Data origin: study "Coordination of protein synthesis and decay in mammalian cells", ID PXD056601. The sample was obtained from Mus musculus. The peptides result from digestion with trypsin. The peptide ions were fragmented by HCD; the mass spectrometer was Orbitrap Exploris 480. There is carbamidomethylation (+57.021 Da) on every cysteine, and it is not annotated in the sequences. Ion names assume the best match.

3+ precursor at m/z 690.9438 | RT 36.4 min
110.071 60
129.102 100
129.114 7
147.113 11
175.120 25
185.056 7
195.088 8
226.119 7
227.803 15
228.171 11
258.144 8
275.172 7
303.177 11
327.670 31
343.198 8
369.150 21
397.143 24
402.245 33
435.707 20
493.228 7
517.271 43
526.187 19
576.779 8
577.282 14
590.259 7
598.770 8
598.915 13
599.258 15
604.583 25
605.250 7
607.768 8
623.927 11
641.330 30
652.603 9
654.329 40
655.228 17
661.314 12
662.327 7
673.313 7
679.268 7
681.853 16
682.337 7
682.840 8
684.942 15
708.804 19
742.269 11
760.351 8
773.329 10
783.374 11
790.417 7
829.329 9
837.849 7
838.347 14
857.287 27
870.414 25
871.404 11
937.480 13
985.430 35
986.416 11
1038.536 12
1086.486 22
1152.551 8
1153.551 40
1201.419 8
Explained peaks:
y1 175.12
y2 303.18
y3 402.25
y4 517.27
y5 654.33
y5 2+ 327.67
y6 783.37
y7 870.41
y7 2+ 435.71
y8 985.43
y8 2+ 493.23
y9 1086.49
y10 2+ 607.77
y12 2+ 708.80
y13 2+ 773.33
y14 2+ 837.85
y15 3+ 604.58
y17 3+ 652.60
b4 397.14
b5 526.19
b6 655.23
b7 742.27
b8 857.29
b11 1201.42
y10-H2O 2+ 598.77
y10-NH3 2+ 599.26
y14-NH3 2+ 829.33
b2-H2O 185.06
a4 369.15
precursor-H2O 3+ 684.94
int(GH) 195.09
imm H 110.07
imm R 129.11
y14 2+ isotope 838.35
Match: DSGHEESDQTDSEHDVQR
Chance of being right: 0.99
Competing matches: none close
Monoisotopic mass: 2069.8158 Da | Backbone bonds with an ion: 16 of 17 | Organism: Mus musculus | Measured neutral mass: 2069.810 Da